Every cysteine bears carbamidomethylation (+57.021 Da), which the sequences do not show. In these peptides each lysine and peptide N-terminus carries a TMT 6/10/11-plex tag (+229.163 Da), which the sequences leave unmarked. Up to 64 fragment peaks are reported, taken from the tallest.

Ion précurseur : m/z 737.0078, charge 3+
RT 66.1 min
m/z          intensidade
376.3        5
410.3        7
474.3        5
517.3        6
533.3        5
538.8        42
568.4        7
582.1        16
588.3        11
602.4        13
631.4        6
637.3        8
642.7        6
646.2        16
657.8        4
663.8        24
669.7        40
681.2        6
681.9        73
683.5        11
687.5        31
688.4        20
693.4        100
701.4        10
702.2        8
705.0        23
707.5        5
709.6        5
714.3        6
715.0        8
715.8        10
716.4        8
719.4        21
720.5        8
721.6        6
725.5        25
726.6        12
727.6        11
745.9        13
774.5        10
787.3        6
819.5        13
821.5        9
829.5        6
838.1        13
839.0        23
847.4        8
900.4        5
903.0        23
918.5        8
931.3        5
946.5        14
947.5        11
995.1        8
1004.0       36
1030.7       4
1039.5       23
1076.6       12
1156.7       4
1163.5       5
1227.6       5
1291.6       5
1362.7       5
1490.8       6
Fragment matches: y(5) 533.3, y(7) 719.4, y(8) 847.4, y(9) 918.5, b(5) 819.5, b(7) 1076.6, b(7)++ 538.8, b(8) 1163.5, b(9) 1291.6, b(9)++ 646.2, b(10) 1362.7, b(10)++ 681.9, b(11) 1490.8, b(11)++ 745.9, b(12)++ 774.5, b(13)++ 839.0, b(14)++ 903.0, b(15)++ 946.5, b(16)++ 1004.0, b(17)++ 1039.5, y(7)-H2O 701.4, y(9)-H2O 900.4, b(9)-H2O++ 637.3, b(16)-H2O++ 995.1, y(7) iso1 720.5
Assignment: MQAQMQQ(deam)SQAQGEQSDAL (confidence 80%) / MQAQMQ(deam)QSQAQGEQSDAL (confidence 10%)
Taxon: Homo sapiens | Measured neutral mass: 2208.002 Da

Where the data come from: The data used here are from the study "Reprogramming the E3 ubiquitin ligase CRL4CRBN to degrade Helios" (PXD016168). Derived from Homo sapiens. Sample details: run type: fraction series; strain: Jurkat; material: cells; health: T-cell acute lymphoblastic leukemia cell line; time: 4 hours; tmt channels: vehicle (DMSO) x3, ALV1 1 µM, ALV2 1 µM; fraction: 10. enzyme=trypsin. Fragmentation was carried out by CID, with Orbitrap Fusion Lumos as the instrument. Fragment m/z values are accurate only to about 0.5.